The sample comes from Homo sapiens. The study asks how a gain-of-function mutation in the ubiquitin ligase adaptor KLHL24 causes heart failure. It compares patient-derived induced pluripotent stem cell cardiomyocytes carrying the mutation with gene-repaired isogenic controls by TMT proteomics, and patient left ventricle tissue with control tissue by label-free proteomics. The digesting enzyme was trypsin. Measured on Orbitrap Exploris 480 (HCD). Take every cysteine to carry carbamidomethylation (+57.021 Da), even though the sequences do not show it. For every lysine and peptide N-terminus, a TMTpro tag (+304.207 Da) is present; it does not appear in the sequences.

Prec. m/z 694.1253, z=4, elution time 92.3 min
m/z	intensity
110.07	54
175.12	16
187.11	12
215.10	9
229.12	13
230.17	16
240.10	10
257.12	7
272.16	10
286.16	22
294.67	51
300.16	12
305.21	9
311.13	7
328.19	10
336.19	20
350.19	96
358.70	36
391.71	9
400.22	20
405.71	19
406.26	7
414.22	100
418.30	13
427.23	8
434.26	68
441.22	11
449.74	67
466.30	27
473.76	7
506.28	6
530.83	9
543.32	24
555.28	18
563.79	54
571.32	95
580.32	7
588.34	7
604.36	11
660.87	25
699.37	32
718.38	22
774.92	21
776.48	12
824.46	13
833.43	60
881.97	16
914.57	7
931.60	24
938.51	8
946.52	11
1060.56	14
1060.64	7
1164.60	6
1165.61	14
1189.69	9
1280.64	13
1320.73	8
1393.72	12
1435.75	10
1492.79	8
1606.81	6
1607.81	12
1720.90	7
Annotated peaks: 175.12 = y1 +R, 931.60 = y5, 466.30 = y5++, 1060.64 = y6 +E, 530.83 = y6++, 1189.69 = y7 +E, 1320.73 = y8 +M, 660.87 = y8++, 1435.75 = y9 +D, 718.38 = y9++, 774.92 = y10++ +L, 824.46 = y11++ +V, 881.97 = y12++ +D, 938.51 = y13++ +L, 434.26 = b1 +E, 571.32 = b2 +H, 286.16 = b2++, 699.37 = b3 +Q, 350.19 = b3++, 414.22 = b4++ +Q, 449.74 = b5++ +A, 506.28 = b6++ +L, 563.79 = b7++ +D, 914.57 = y5-NH3, 405.71 = b4-NH3++, 441.22 = b5-NH3++, 555.28 = b7-NH3++, 406.26 = a1, 543.32 = a2, 187.11 = DV-CO internal, 215.10 = DV internal, 229.12 = LD internal, 257.12 = QQ internal, 300.16 = ALD internal, 328.19 = LDV internal, 110.07 = imm H, 305.21 = cleaved tag
Proposed peptides:
  EHQQALDVLDMEEPINKR: near certain, 99%
Calculated monoisotopic mass: 2772.4726 Da; Matched intensity: 70%; Protein match: Cell division cycle protein 16 homolog (CDC16, Q13042); Protein positions: 85-102; Taxon: Homo sapiens